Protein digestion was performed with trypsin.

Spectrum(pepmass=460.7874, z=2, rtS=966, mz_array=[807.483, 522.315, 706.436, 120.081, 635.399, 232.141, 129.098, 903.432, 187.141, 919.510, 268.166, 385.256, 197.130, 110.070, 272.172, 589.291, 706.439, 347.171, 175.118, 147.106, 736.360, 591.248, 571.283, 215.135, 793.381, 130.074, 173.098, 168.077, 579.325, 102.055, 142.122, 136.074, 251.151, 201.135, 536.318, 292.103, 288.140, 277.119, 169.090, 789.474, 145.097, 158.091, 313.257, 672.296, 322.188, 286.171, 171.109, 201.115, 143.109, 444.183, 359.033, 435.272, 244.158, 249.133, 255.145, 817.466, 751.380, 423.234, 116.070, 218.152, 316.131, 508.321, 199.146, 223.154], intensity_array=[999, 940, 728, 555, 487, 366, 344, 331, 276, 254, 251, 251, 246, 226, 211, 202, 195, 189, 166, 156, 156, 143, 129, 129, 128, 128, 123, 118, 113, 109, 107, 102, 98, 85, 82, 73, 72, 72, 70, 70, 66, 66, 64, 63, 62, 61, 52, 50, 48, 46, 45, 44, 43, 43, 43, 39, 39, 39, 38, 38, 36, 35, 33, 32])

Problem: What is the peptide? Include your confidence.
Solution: ITALHLPR
Conf.: 0.99

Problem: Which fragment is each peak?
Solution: 110.070 immonium H, 158.091 y1-NH3+, 175.118 y1+, 197.130 b2-H2O+, 223.154 internal-LH-CO, 251.151 internal-LH, 255.145 y2-NH3+, 268.166 b3-H2O+, 272.172 y2+, 322.188 internal-ALH, 385.256 y3+, 423.234 internal-TALH, 435.272 internal-ALHL, 508.321 a5+, 522.315 y4+, 536.318 b5+, 635.399 y5+, 706.436 y6+, 789.474 y7-H2O+, 807.483 y7+

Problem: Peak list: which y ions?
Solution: y1, y2, y3, y4, y5, y6 and y7.

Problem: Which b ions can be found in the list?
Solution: b5.

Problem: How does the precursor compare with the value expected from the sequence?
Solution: That is an error of -0.1 ppm, since the calculated m/z is 460.7874.